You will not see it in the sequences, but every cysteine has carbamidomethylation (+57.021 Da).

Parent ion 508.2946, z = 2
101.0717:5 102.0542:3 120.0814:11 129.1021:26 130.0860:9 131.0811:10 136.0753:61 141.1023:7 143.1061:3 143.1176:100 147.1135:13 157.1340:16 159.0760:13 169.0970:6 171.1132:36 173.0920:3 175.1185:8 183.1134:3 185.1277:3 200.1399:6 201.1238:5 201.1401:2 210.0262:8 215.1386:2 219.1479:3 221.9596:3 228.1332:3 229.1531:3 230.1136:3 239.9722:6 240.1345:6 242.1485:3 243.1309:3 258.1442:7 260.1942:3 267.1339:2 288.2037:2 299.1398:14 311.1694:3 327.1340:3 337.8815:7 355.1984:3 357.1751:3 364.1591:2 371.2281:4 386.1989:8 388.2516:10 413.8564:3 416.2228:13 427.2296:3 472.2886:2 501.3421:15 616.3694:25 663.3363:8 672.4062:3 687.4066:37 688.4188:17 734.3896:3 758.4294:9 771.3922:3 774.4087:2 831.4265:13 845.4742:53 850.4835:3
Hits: {"AVSAADLQLK": 0.50, "AVSAADIQLK": 0.50}
The sequence fits with Ile and with Leu.
Fragment assignments, taking the likeliest candidate:
ion	m/z
y1+	147.11
y2+	260.19
y3+	388.25
y4+	501.34
y5+	616.37
y6+	687.41
y7+	758.43
y8+	845.47
b2+	171.11
b3+	258.14
y1-H2O+	129.10
y1-NH3+	130.09
y3-NH3+	371.23
b3-H2O+	240.13
b4-H2O+	311.17
a2+	143.12
internal SA-CO	131.08
internal SA	159.08
internal SAA	230.11
internal LQ	242.15
internal DLQ	357.18
Imm-Q	101.07

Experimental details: Species of origin: Bacillus subtilis. Experimental condition: strain: NCIB3610. The peptides come from proteins digested with trypsin. Instrument used: Q Exactive.